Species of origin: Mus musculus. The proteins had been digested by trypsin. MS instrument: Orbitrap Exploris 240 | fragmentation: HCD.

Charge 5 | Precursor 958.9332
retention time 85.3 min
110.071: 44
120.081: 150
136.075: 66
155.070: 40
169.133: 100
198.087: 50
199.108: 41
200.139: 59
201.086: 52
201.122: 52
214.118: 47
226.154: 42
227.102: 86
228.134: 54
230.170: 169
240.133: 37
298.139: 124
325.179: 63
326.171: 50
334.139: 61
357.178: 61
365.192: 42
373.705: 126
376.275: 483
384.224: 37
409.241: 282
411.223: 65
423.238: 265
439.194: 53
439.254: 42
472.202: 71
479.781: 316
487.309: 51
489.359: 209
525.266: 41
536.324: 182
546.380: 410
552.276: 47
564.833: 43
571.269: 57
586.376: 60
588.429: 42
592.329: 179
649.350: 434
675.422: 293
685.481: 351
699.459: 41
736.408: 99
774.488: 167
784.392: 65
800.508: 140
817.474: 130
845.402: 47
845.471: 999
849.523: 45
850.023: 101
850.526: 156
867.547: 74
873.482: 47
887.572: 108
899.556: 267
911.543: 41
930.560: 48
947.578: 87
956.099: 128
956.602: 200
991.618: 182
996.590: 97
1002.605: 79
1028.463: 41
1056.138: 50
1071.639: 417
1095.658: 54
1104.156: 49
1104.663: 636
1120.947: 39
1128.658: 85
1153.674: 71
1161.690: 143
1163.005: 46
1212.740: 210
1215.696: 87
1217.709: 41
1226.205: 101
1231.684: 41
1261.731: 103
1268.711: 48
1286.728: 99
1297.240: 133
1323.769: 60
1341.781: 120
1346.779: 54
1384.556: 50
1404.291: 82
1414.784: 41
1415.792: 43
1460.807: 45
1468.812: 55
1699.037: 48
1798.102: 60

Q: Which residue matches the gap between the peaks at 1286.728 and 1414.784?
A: The residue mass of glutamine (Q) is 128.059, which matches the gap of 128.056.

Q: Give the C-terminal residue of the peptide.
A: Lysine, i.e. K.

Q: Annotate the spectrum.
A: 376.275 is y1 | 489.359 is y2 | 546.380 is y3 | 675.422 is y4 | 774.488 is y5 | 887.572 is y6 | 1002.605 is y7 | 1212.740 is y9 | 1341.781 is y10 | 1699.037 is y11 | 850.023 is y11^2+ | 1798.102 is y12 | 899.556 is y12^2+ | 956.099 is y13^2+ | 991.618 is y14^2+ | 1056.138 is y15^2+ | 1104.663 is y16^2+ | 1161.690 is y17^2+ | 1226.205 is y18^2+ | 1261.731 is y19^2+ | 1297.240 is y20^2+ | 1346.779 is y21^2+ | 1404.291 is y22^2+ | 1468.812 is y23^2+ | 592.329 is b3 | 649.350 is b4 | 845.471 is b6 | 1071.639 is b8 | 1128.658 is b9 | 1215.696 is b10 | 1286.728 is b11 | 1414.784 is b12 | 1323.769 is y10-H2O | 947.578 is y13-NH3^2+ | 1095.658 is y16-H2O^2+ | 1268.711 is b11-H2O | 817.474 is a6 | 199.108 is int. PE-CO | 200.139 is int. NI-CO | 201.086 is int. AE | 214.118 is int. VN | 227.102 is int. PE | 228.134 is int. NI | 298.139 is int. PEA | 326.171 is int. PID | 357.178 is int. NIE | 384.224 is int. GVNI | 411.223 is int. PEAI | 439.254 is int. PIDI | 472.202 is int. NIED | 487.309 is int. K[+229.1629]E | 586.376 is int. VK[+229.1629]E | 699.459 is int. IVK[+229.1629]E | 867.547 is int. PEAIVK[+229.1629] | 120.081 is immonium F | 230.170 is cleaved tag | 850.526 is y11^2+ M+1 | 956.602 is y13^2+ M+1 | 1415.792 is b12 M+1

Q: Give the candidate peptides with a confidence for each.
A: [+229.1629]-SFQGPVLIGSAQGGVNIEDVAAENPEAIVK[+229.1629]EPIDIVEGIK[+229.1629] 0.99

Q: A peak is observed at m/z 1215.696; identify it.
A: The signal at m/z 1215.696 is annotated b10: the first 10 residues (SFQGPVLIGS), charge 1+.

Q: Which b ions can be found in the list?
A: b3, b4, b6, b8, b9, b10, b11 and b12.

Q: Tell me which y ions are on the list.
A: y1, y2, y3, y4, y5, y6, y7, y9, y10, y11, y12, y13, y14, y15, y16, y17, y18, y19, y20, y21, y22 and y23.

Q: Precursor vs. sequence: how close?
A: m/z calculated: 958.9345. Resulting error: -1.4 ppm.